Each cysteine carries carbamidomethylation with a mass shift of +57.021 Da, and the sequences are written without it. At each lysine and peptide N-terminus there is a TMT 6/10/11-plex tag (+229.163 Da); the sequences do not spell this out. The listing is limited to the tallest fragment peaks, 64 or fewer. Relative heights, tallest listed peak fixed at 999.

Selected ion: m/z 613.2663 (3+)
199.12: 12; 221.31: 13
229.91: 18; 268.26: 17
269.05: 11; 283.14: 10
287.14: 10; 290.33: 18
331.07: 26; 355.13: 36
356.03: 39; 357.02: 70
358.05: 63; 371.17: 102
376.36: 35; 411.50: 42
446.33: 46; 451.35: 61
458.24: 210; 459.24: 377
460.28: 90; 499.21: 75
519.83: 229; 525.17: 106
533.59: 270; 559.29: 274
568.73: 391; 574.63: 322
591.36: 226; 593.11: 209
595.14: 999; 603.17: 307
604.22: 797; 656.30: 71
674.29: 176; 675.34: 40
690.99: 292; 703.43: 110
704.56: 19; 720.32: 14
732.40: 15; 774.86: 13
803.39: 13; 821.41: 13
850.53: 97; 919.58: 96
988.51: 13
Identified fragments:
y7++	411.50
b2	446.33
y4	458.24
y5	559.29
y9++	568.73
b8-H3PO4++	591.36
y6-H2O	656.30
y6	674.29
y6 13C	675.34
b9++	690.99
b4	703.43
b4 13C	704.56
y7	821.41
b5	850.53
y8	988.51
Call: SEQEFS(ph)FDTPADR
Reliability: 99%
Explained intensity: 31%
Bond coverage: 7 of 12
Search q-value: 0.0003
Protein match: Protein SCAF11 (SCAF11, Q99590)
Protein positions: 1127-1139
Species: Homo sapiens
Observed mass: 1836.777 Da
Order taken from the database: S1-E2, Q3-E4, P10-R13

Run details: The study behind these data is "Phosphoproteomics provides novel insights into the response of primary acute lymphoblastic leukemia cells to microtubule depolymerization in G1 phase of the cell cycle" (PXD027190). Organism: Homo sapiens. Conditions of this sample: strain: ALL-5 primary acute lymphoblastic leukemia cells; material: cells (G1 phase, elutriated); health: acute lymphoblastic leukemia; medium: Iscove's Modified Dulbecco's Medium with supplements; extract: phosphopeptide enriched (TiO2 and Fe-NTA). Digestion of the proteins employed trypsin. Instrument of acquisition: Orbitrap Fusion Lumos. The fragment scans are low resolution (about ±0.5 m/z).